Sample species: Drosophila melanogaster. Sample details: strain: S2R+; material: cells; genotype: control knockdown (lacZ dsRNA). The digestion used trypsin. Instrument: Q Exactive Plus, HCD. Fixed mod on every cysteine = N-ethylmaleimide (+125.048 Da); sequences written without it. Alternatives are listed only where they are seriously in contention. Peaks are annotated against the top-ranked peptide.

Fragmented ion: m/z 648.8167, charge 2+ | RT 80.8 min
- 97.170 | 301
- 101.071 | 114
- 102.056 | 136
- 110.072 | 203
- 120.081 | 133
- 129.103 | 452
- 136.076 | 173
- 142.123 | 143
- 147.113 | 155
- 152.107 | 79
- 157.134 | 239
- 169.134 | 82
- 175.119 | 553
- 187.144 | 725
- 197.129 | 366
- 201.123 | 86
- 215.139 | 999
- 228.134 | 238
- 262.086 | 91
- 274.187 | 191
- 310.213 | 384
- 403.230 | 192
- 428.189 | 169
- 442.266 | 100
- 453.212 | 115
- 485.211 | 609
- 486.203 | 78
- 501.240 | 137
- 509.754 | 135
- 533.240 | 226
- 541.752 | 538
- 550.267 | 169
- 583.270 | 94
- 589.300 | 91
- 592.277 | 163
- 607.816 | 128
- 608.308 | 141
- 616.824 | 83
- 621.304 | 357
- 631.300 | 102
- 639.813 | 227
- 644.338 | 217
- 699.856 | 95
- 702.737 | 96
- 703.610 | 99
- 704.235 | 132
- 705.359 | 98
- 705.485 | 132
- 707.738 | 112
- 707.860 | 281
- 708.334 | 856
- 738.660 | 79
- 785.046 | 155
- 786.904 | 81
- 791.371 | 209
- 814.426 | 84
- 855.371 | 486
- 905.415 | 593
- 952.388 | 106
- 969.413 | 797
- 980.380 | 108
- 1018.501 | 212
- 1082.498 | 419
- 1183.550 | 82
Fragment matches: {"y1 +R": 175.119, "y2 +V": 274.187, "y3 +E": 403.230, "y4 +M[+15.9949]": 550.267, "y5 +A": 621.304, "y6 +S": 708.334, "y7 +M[+15.9949]": 855.371, "y7^2": 428.189, "y8 +N": 969.413, "y8^2": 485.211, "y9 +L": 1082.498, "y9^2": 541.752, "y10 +T": 1183.550, "y10^2": 592.277, "b2 +LT": 215.139, "b4 +LN": 442.266, "b5 +M[+15.9949]": 589.300, "y4-17": 533.240, "y6-64": 644.338, "y7-64": 791.371, "y8-64": 905.415, "y8-17": 952.388, "y8-64^2": 453.212, "y9-64": 1018.501, "y9-64^2": 509.754, "y10-18^2": 583.270, "b2-18": 197.129, "b3-18": 310.213, "a2": 187.144, "precursor-64^2": 616.824, "precursor-18^2": 639.813, "internal LN": 228.134, "internal NM[+15.9949]": 262.086, "immonium E": 102.056}
Putative peptide: LTLNM[+15.9949]SAM[+15.9949]EVR [99%]
Modifications: oxidation on M5 and oxidation on M8 | Formula: C52H93N15O19S2 | Theoretical neutral mass: 1295.6214 Da | Explained intensity: 72% | Cleavages seen: 10 of 10 | Order not shown by the fragments: none